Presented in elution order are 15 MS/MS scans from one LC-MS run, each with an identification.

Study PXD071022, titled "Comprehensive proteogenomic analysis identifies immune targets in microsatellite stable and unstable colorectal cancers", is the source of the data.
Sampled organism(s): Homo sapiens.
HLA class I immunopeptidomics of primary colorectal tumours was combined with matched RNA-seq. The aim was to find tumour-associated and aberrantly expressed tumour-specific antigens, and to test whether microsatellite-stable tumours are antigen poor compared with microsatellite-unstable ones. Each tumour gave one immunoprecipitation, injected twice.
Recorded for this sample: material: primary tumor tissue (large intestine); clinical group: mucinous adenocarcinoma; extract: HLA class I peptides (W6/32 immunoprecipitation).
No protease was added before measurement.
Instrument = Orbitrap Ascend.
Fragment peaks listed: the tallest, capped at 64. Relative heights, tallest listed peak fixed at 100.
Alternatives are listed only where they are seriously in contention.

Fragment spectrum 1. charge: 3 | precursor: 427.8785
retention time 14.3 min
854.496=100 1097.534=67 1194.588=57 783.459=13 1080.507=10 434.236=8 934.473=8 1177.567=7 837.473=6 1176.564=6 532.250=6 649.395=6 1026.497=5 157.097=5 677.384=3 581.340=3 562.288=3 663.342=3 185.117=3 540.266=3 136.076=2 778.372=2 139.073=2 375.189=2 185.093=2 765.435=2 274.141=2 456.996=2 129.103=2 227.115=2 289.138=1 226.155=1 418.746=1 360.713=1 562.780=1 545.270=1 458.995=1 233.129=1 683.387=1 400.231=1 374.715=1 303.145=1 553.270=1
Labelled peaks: {"y4": 434.236, "y5 +Q": 562.288, "y6 +T": 663.342, "y7 +D": 778.372, "y8 +R": 934.473, "y9 +Y": 1097.534, "y10 +P": 1194.588, "b2 +SP": 185.093, "y5-NH3": 545.270, "y9-NH3": 1080.507, "y9-H2O++": 540.266, "y10-H2O": 1176.564, "y10-NH3": 1177.567, "a2": 157.097, "PYRD internal": 532.250, "immonium Y": 136.076}
Shortlist:
  SPYRDTQSRTA (99%)
Backbone bonds with an ion: 7 of 10 | Species: Homo sapiens | Residues whose order the peaks leave open: S8-A11

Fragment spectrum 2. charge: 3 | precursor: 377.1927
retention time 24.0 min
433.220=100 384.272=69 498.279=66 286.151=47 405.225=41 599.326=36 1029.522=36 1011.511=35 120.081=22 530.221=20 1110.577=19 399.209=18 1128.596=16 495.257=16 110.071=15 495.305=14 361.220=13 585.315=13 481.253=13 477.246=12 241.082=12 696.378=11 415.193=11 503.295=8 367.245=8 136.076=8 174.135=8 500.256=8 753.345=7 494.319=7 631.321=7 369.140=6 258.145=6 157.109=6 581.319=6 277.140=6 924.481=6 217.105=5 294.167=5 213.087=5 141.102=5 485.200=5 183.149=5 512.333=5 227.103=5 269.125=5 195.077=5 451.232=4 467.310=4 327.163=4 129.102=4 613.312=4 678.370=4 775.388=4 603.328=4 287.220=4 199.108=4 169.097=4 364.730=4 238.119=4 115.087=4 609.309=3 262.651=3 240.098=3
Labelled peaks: {"y4": 503.295, "b2 +RE": 286.151, "b3 +E": 415.193, "b4 +D": 530.221, "b2-NH3": 269.125}
Shortlist:
  REEDPSRQI (90%)
Backbone bonds with an ion: 4 of 8 | Species: Homo sapiens | Residues whose order the peaks leave open: R1-E2, S6-I9
Probable co-eluting peptide: REFPTHRSV/3 at m/z 376.87, with y3 361.220, b3 433.220, y4 498.279, y5 599.326, b5 631.321, y6 696.378, b7 924.481, b8 1011.511

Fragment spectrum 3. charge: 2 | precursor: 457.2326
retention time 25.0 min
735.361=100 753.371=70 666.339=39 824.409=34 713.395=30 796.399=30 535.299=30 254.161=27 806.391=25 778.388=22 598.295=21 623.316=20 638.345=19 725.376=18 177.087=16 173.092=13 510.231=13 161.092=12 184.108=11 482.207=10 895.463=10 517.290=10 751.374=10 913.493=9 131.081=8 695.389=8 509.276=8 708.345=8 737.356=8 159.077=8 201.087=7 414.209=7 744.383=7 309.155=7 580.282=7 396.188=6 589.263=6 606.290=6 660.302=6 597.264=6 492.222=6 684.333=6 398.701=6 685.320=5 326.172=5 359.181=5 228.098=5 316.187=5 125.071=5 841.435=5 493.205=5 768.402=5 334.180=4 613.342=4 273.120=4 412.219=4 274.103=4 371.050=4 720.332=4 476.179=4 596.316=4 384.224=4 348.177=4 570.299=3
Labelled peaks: {"y2 +AA": 161.092, "y7": 660.302, "b2 +RP": 254.161, "b5 +PPS": 535.299, "b6 +M": 666.339, "b7 +S": 753.371, "b8 +A": 824.409, "b5-H2O": 517.290, "b7-H2O": 735.361, "b8-H2O": 806.391, "a6": 638.345, "a7": 725.376, "SA-CO internal": 131.081, "SA internal": 159.077}
Shortlist:
  RPPPSMSAA (99%)
Backbone bonds with an ion: 5 of 8 | Species: Homo sapiens | Residues whose order the peaks leave open: R1-P2, P3-S5

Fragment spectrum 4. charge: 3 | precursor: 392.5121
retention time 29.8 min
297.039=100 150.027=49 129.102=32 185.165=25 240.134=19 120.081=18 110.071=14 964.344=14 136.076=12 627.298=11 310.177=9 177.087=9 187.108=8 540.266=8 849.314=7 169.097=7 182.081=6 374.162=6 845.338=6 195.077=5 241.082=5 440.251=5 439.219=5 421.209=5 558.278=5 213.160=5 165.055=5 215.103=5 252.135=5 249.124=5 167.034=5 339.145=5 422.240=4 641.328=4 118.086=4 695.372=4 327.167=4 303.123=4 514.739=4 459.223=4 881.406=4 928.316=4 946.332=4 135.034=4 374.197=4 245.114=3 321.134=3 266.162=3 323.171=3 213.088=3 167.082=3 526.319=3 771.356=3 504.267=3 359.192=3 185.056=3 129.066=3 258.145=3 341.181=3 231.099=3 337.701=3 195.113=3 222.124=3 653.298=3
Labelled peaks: {"y1 +V": 118.086, "y4 +KEE": 504.267, "y5 +H": 641.328, "y7++ +FE": 459.223, "y8-H2O++": 514.739, "b2-H2O": 241.082, "a2": 231.099, "immonium H": 110.071, "immonium F": 120.081}
Shortlist:
  EEFEHKEEV (90%)
Backbone bonds with an ion: 4 of 8 | Species: Homo sapiens | Residues whose order the peaks leave open: F3-E4, K6-E8

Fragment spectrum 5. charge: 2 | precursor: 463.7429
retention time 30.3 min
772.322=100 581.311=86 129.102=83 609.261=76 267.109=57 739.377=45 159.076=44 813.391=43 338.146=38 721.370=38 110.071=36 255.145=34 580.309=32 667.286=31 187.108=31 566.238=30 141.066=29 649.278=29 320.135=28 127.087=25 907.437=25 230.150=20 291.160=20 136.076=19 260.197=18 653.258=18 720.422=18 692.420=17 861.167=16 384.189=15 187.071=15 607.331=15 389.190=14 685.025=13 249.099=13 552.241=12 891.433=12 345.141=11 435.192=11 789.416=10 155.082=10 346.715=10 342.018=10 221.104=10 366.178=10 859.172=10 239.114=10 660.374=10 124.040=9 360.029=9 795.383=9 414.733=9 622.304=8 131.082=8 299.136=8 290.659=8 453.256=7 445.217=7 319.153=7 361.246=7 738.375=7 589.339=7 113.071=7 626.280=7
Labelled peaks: {"y2 +KI": 260.197, "y3 +T": 361.246, "y5 +PM": 589.339, "y6 +A": 660.374, "y7 +E": 789.416, "b2 +HE": 267.109, "b3 +A": 338.146, "b5 +PM": 566.238, "b6 +T": 667.286, "b7 +K": 795.383, "b2-H2O": 249.099, "b3-H2O": 320.135, "b6-H2O": 649.278, "b7-H2O++": 389.190, "a2": 239.114, "immonium H": 110.071}
Shortlist:
  HEAPMTKI (99%)
Backbone bonds with an ion: 6 of 7 | Residues whose order the peaks leave open: P4-M5
Probable co-eluting peptide: GEGTPVEHV/2 at m/z 462.73, with b2 187.071, y2 255.145, b4 345.141, y3 384.189, y5 580.309, y7 738.375

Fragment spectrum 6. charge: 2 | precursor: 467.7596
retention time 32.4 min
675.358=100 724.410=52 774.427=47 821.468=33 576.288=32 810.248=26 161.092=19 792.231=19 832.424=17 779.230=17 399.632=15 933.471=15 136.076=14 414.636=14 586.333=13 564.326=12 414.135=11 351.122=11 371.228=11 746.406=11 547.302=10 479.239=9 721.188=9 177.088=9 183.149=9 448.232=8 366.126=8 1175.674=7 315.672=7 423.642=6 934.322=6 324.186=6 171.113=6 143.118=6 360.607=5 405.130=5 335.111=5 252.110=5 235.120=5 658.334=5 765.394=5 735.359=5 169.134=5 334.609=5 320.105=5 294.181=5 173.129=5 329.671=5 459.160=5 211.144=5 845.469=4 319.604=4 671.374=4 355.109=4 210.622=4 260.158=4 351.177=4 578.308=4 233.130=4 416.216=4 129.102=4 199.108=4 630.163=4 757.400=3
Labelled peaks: {"y2 +AA": 161.092, "y3 +V": 260.158, "b4": 448.232, "b5 +V": 547.302, "b6 +Q": 675.358, "b7 +V": 774.427, "b8 +A": 845.469, "b6-NH3": 658.334, "b6-NH3++": 329.671, "b7-NH3": 757.400, "a2": 169.134, "HNV internal": 351.177, "HNVQ internal": 479.239, "PHNVQ internal": 576.288}
Shortlist:
  VPHNVQVAA (90%)
  PHNVQVAAV (5%)
Backbone bonds with an ion: 5 of 8 | Species: Homo sapiens | Residues whose order the peaks leave open: V1-N4

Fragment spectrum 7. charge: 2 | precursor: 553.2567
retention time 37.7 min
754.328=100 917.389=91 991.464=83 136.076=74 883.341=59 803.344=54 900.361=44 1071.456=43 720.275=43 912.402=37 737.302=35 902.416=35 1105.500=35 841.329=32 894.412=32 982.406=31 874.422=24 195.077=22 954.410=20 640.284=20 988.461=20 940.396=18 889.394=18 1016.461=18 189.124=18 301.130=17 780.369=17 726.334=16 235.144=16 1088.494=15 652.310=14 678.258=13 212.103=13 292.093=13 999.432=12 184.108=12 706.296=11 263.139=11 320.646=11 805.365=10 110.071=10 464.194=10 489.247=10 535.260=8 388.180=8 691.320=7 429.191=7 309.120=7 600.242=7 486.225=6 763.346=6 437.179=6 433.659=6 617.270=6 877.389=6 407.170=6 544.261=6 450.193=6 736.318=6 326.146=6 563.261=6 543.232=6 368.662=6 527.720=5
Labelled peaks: {"y2 +VA": 189.124, "y4 +HY": 489.247, "y5 +Y": 652.310, "y6 +Q": 780.369, "y7 +N": 894.412, "y8 +P": 991.464, "b2 +NP": 212.103, "b3 +N": 326.146, "b5 +QY": 617.270, "b6 +H": 754.328, "b7 +Y": 917.389, "b8 +V": 1016.461, "y6-NH3": 763.346, "y7-NH3": 877.389, "b2-NH3": 195.077, "b3-NH3": 309.120, "b4-NH3": 437.179, "b5-NH3": 600.242, "b6-H2O": 736.318, "b6-NH3": 737.302, "b6-H2O++": 368.662, "b7-NH3": 900.361, "b7-H2O++": 450.193, "b8-NH3": 999.432, "a2": 184.108, "a6": 726.334, "a7": 889.394, "a8": 988.461, "p": 1105.500, "YV-CO internal": 235.144, "YV internal": 263.139, "YH internal": 301.130, "QYH internal": 429.191, "YHY internal": 464.194, "NQYH internal": 543.232, "YHYV internal": 563.261, "PNQYH internal": 640.284, "PNQYHY internal": 803.344, "immonium H": 110.071, "immonium Y": 136.076}
Shortlist:
  NPNQYHYVA (99%)
Backbone bonds with an ion: 8 of 8 | Species: Homo sapiens | Residues whose order the peaks leave open: none

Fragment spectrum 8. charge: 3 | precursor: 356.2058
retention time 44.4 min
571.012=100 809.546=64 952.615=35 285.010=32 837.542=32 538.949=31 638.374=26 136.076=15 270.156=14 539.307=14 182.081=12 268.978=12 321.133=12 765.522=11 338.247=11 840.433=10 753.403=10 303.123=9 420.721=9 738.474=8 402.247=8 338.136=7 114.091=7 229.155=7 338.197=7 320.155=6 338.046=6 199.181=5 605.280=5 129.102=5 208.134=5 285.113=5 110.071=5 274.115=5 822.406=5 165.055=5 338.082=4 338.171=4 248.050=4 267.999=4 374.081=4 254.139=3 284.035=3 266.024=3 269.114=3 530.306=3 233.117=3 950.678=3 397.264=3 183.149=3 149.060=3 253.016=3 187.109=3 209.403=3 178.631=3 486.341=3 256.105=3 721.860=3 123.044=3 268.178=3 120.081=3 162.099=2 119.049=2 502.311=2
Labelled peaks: {"y3 +NRL": 402.247, "y4 +H": 539.307, "y4++": 270.156, "y5 +V": 638.374, "y6 +D": 753.403, "y7 +S": 840.433, "y7++": 420.721, "y1-H2O": 114.091, "a2": 199.181, "immonium H": 110.071}
Shortlist:
  ILSDVHNRL (99%)
Backbone bonds with an ion: 5 of 8 | Species: Homo sapiens | Residues whose order the peaks leave open: N7-L9

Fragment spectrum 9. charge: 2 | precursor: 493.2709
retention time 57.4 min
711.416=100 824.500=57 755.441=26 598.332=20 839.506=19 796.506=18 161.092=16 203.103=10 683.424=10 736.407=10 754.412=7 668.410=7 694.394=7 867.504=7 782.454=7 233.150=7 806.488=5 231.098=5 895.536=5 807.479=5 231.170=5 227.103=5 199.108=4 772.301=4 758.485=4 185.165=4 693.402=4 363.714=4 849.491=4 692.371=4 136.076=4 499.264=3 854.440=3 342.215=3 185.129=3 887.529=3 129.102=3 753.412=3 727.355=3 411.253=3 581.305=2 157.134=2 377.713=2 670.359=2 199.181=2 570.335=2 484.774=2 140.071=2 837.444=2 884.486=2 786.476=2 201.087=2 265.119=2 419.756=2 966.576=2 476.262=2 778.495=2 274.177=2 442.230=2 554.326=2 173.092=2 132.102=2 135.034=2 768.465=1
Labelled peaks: {"y1 +I": 132.102, "y6": 668.410, "y7 +S": 755.441, "y8 +E": 884.486, "b2 +TE": 231.098, "b6": 670.359, "b8 +PS": 854.440, "y5-NH3": 554.326, "a2": 203.103}
Shortlist:
  TESPRVPSI (90%)
Backbone bonds with an ion: 5 of 8 | Species: Homo sapiens | Residues whose order the peaks leave open: P4-V6, P7-S8

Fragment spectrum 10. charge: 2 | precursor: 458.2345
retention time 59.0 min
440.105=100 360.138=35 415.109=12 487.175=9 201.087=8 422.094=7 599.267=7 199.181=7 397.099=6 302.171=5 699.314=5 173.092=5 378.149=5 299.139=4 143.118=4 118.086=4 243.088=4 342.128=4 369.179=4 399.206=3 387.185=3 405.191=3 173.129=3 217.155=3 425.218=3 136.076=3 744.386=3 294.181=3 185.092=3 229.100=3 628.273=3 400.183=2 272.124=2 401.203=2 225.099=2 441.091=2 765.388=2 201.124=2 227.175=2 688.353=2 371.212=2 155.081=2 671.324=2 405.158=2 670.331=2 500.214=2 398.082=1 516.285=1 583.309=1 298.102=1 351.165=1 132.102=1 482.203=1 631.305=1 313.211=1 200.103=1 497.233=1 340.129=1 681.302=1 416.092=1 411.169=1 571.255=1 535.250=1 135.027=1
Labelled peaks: {"y1 +V": 118.086, "y2 +V": 217.155, "y5 +PMA": 516.285, "b2 +AE": 201.087, "b3 +A": 272.124, "b4 +Q": 400.183, "b5 +P": 497.233, "b6 +M": 628.273, "b7 +A": 699.314, "b7-H2O": 681.302, "a2": 173.092}
Shortlist:
  AEAQPMAVV (90%)
Backbone bonds with an ion: 7 of 8 | Species: Homo sapiens | Residues whose order the peaks leave open: A1-E2

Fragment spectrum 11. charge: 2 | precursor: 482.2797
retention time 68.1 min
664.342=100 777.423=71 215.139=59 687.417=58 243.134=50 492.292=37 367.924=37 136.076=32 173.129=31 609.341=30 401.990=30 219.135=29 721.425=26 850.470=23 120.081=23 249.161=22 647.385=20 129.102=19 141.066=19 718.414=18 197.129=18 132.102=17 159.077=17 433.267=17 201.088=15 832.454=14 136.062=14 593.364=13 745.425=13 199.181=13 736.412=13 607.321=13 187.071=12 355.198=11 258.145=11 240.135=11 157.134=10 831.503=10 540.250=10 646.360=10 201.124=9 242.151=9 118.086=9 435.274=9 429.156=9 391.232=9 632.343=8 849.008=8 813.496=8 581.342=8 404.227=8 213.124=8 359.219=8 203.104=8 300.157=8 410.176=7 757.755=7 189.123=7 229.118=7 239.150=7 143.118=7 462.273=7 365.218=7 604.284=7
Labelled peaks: {"y1 +I": 132.102, "y2 +S": 219.135, "y5 +KFV": 593.364, "y6 +Q": 721.425, "y7 +E": 850.470, "b2 +IE": 243.134, "b5 +QKF": 646.360, "b6 +V": 745.425, "b7 +S": 832.454, "y2-H2O": 201.124, "a2": 215.139, "QKF internal": 404.227, "KFVS internal": 462.273, "immonium F": 120.081}
Shortlist:
  IEQKFVSI (99%)
Backbone bonds with an ion: 6 of 7 | Species: Homo sapiens | Residues whose order the peaks leave open: K4-F5

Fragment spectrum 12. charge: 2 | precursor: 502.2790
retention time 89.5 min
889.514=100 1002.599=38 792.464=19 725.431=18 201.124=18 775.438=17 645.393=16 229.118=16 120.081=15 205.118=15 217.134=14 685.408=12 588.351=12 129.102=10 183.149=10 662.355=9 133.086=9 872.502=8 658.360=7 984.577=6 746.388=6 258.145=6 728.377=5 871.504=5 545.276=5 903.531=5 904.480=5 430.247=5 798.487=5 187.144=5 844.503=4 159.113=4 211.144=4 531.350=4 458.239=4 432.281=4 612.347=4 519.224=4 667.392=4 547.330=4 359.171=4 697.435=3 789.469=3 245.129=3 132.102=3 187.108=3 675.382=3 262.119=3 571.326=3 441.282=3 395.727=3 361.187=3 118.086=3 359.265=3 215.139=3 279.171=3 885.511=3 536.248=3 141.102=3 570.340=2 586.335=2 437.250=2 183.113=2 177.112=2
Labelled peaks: {"y1 +V": 118.086, "y3 +KL": 359.265, "y5 +GM": 547.330, "y6 +D": 662.355, "y7 +I": 775.438, "y8 +E": 904.480, "b2 +VE": 229.118, "a2": 201.124}
Shortlist:
  VEIDGMKLV (90%)
Backbone bonds with an ion: 6 of 8 | Residues whose order the peaks leave open: G5-M6, K7-L8
Probable co-eluting peptide: LPFNVKVSV/2 at m/z 501.80, with y2 205.118, b2 211.144, y4 432.281, y5 531.350, b5 571.326, y6 645.393, y7 792.464, b7 798.487, y8 889.514

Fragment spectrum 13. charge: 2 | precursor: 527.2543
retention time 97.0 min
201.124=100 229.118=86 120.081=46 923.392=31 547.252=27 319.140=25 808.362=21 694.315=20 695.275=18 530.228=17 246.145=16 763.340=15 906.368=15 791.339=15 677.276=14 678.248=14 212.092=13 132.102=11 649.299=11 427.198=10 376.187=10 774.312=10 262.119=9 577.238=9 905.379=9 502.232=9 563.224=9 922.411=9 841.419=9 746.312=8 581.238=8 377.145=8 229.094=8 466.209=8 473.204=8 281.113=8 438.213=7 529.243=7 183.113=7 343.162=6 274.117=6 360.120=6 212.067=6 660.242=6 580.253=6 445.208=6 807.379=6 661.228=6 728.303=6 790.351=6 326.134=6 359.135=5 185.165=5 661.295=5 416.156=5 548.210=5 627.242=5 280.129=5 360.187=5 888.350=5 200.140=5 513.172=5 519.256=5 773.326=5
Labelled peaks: {"y1 +L": 132.102, "y2 +N": 246.145, "y3 +N": 360.187, "b2 +VE": 229.118, "b3 +F": 376.187, "b5 +GN": 547.252, "b6 +F": 694.315, "b7 +N": 808.362, "b8 +N": 922.411, "y3-NH3": 343.162, "y6-NH3": 661.295, "b5-H2O": 529.243, "b5-NH3": 530.228, "b7-H2O": 790.351, "b7-NH3": 791.339, "b8-NH3": 905.379, "a2": 201.124, "a5": 519.256, "NN internal": 229.094, "NF internal": 262.119, "FGN internal": 319.140, "FGNF internal": 466.209, "immonium F": 120.081}
Shortlist:
  VEFGNFNNL (99%)
Backbone bonds with an ion: 6 of 8 | Species: Homo sapiens | Residues whose order the peaks leave open: V1-E2, G4-N5

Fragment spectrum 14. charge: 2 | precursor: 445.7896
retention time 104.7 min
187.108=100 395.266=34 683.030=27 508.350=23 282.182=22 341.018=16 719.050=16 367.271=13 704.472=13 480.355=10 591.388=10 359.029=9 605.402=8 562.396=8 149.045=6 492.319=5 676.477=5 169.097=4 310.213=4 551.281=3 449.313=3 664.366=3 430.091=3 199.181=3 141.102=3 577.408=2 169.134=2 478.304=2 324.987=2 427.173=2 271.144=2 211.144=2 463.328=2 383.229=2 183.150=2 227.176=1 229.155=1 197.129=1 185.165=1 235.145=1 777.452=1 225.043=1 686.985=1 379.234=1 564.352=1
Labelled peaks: {"y2 +PA": 187.108, "y4 +PV": 383.229, "b2 +LP": 211.144, "b3 +A": 282.182, "b4 +L": 395.266, "b5 +L": 508.350, "b6 +P": 605.402, "b7 +V": 704.472, "y2-H2O": 169.097, "a2": 183.150, "a4": 367.271, "a5": 480.355, "a6": 577.408, "a7": 676.477, "PV-CO internal": 169.134, "PV internal": 197.129, "LL-CO internal": 199.181, "LL internal": 227.176, "LPV internal": 310.213, "PALLP internal": 492.319, "PALLPV internal": 591.388}
Shortlist:
  LPALLPVPA (99%)
Backbone bonds with an ion: 6 of 8 | Species: Homo sapiens | Residues whose order the peaks leave open: L1-P2, P8-A9

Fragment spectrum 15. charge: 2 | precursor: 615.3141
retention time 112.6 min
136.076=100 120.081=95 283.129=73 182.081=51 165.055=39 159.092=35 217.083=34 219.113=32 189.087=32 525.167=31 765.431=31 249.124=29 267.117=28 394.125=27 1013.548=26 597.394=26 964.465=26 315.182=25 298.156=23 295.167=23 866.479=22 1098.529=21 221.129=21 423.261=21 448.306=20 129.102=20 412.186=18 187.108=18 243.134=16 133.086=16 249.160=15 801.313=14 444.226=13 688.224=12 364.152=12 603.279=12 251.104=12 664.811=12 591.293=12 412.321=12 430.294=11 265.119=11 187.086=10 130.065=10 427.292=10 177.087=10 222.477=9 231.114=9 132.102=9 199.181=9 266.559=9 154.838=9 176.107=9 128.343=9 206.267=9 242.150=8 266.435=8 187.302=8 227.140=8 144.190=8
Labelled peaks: {"y1 +I": 132.102, "y2 +Y": 295.167, "y3 +K": 423.261, "y6 +GVW": 765.431, "y7 +T": 866.479, "y8 +F": 1013.548, "b2 +SE": 217.083, "b3 +F": 364.152, "b9": 1098.529, "b6-H2O": 603.279, "a2": 189.087, "TGVW internal": 444.226, "immonium F": 120.081, "immonium Y": 136.076, "immonium W": 159.092}
Shortlist:
  SEFTGVWKYI (99%)
Backbone bonds with an ion: 6 of 9 | Species: Homo sapiens | Residues whose order the peaks leave open: S1-E2, G5-W7